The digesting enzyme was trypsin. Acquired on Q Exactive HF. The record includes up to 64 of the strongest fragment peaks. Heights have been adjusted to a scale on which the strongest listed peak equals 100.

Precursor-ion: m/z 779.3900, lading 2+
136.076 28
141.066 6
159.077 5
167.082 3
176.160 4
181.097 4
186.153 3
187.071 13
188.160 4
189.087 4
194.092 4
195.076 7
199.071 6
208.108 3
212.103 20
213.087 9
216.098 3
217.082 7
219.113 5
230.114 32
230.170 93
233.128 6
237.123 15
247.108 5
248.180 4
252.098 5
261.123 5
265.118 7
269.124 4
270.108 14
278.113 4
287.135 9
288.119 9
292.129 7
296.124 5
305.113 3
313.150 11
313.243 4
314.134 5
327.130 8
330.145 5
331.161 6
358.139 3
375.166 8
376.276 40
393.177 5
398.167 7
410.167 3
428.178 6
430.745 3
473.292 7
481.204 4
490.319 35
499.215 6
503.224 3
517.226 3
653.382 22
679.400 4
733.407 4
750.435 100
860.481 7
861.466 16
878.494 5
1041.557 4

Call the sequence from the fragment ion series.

Taking the precursor at m/z 779.3900 with its charge of 2+, we get a neutral mass of 1556.765 Da.

y ions in order from the C-terminus, measured from water plus a proton (19.018):
y1 376.276: +357.258 = K(+229.16)
y2 490.319: +114.043 = N
y3 653.382: +163.063 = Y
y4 750.435: +97.053 = P
y5 878.494: +128.059 = Q
y6 1041.557: +163.063 = Y
Remaining mass between the last y ion and MH+: 516.22 = a gap, left open

Series: b; read from: N-terminus; start: a proton (1.007):
b? 187.071: +186.064 = maybe W, or A + D, or E + G; order not shown
b? 288.119: +101.048 = T
b? 517.226: +229.107 = maybe Q + T; order not shown

These singly charged ions give only part of the sequence: {186.064}T{229.107}YQPYNK(tmt).

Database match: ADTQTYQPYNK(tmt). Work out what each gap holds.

AD weighs 186.064, for the gap of 186.064.
QT weighs 229.106, for the gap of 229.107.
Total: 1556.767 Da calculated, 1556.765 Da from the precursor.

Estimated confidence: 99%
Peak annotations: immonium Y at 136.076, a2 at 159.077, b2 at 187.071, DT-CO internal at 189.087, DT-H2O internal at 199.071, TQ-H2O internal at 212.103, DT internal at 217.082, TQ internal at 230.114, cleaved tag at 230.170, PY-CO internal at 233.128, TY-CO internal at 237.123, TY-H2O internal at 247.108, PY internal at 261.123, TY internal at 265.118, b3-H2O at 270.108, YN internal at 278.113, b3 at 288.119, YQ internal at 292.129, TQT-H2O internal at 313.150, TQT internal at 331.161, PYN internal at 375.166, y1 at 376.276, QTY internal at 393.177, b4-H2O at 398.167, y2-NH3 at 473.292, y2 at 490.319, b5-H2O at 499.215, QPYN internal at 503.224, b5 at 517.226, y3 at 653.382, y4-NH3 at 733.407, y4 at 750.435, y5-NH3 at 861.466, y5 at 878.494, y6 at 1041.557